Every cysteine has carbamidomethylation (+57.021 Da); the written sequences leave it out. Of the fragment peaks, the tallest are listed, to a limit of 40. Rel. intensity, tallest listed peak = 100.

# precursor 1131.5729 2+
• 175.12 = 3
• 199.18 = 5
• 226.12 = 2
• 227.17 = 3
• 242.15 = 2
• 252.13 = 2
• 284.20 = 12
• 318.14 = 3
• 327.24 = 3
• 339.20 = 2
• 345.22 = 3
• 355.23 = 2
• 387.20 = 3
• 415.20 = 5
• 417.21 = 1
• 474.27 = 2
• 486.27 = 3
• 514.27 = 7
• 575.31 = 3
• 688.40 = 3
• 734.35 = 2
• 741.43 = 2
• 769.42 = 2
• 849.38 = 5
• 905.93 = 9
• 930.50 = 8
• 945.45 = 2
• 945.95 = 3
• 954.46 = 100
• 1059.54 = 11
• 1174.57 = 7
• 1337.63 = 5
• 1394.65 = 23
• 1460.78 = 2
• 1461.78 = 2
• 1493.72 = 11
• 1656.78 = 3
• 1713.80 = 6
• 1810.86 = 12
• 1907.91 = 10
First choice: LIGAPPGYVGYDEGGQLTEAVR (confident)
Modified residues: none | Formula: C101H156N26O33 | Calculated monoisotopic mass: 2261.1328 Da | Precursor mass error: -0.7 ppm | Share of listed intensity explained: 95% | Bonds covered: 17 of 21 | Residues whose order the peaks leave open: G14-Q16, A20-V21
Peak identities:
  175.12 y1
  345.22 y3
  474.27 y4
  575.31 y5
  688.40 y6
  930.50 y9
  1059.54 y10
  1174.57 y11
  1337.63 y12
  1394.65 y13
  1493.72 y14
  1656.78 y15
  1713.80 y16
  1810.86 y17
  905.93 y17²⁺
  1907.91 y18
  954.46 y18²⁺
  227.17 b2
  284.20 b3
  355.23 b4
  769.42 b8
  945.45 y18-H2O²⁺
  945.95 y18-NH3²⁺
  199.18 a2
  327.24 a4
  741.43 a8
  226.12 int. GAP
  242.15 int. QL
  252.13 int. PPG
  318.14 int. PGY
  339.20 int. IGAP
  415.20 int. PPGY
  417.21 int. PGYV
  514.27 int. PPGYV

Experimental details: Species of origin: Prevotella intermedia ATCC 25611 = DSM 20706. Conditions of this sample: strain: ATCC 25611. Cleavage enzyme: trypsin. Note that the instrument was Orbitrap Fusion Lumos.